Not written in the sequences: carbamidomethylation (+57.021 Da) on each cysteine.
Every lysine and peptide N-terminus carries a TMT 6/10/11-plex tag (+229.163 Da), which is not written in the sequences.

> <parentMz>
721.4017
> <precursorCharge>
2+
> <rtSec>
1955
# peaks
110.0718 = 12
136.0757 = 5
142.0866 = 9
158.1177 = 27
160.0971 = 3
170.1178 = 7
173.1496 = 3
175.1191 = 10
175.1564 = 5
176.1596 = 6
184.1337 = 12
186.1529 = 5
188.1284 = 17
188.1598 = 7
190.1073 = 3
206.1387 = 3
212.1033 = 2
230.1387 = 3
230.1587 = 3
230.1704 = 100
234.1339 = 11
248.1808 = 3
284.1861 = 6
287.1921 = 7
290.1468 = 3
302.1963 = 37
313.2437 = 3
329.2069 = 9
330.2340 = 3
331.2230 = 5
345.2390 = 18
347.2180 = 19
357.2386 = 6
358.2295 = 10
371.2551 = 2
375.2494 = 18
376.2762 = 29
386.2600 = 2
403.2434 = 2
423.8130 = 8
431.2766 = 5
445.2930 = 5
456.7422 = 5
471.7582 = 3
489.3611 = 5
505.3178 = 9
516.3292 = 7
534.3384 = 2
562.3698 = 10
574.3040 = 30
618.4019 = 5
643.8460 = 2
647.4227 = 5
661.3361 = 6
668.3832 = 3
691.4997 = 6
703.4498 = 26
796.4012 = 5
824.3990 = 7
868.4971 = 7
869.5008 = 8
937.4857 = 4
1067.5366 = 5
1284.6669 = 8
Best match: GATDSYIEK
Confidence: very high
Modified residues: only the fixed ones | Molecular formula: C58[13C]8H106N12[15N]2O21 | Calculated monoisotopic mass: 1440.7866 Da | Backbone bonds with an ion: 7 of 8 | Observed mass: 1440.789 Da | Residues whose order the peaks leave open: T3-D4
Peak labels:
376.2762,y1
505.3178,y2
618.4019,y3
868.4971,y5
287.1921,b1
358.2295,b2
574.3040,b4
661.3361,b5
824.3990,b6
937.4857,b7
330.2340,a2
796.4012,a6
136.0757,Imm-Y
230.1704,intact tag
869.5008,y5 isotope

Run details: The specimen is from Mus musculus. The sample: strain: C57BL/6 background; material: tibialis anterior muscle; health: mixed: healthy and Duchenne muscular dystrophy models; multiplexed genotypes: wild type, mdx, mdx52 (3 mice each); fraction: IEF fraction 41. Cleaved with trypsin. Acquisition details: instrument Q Exactive, fragmentation HCD.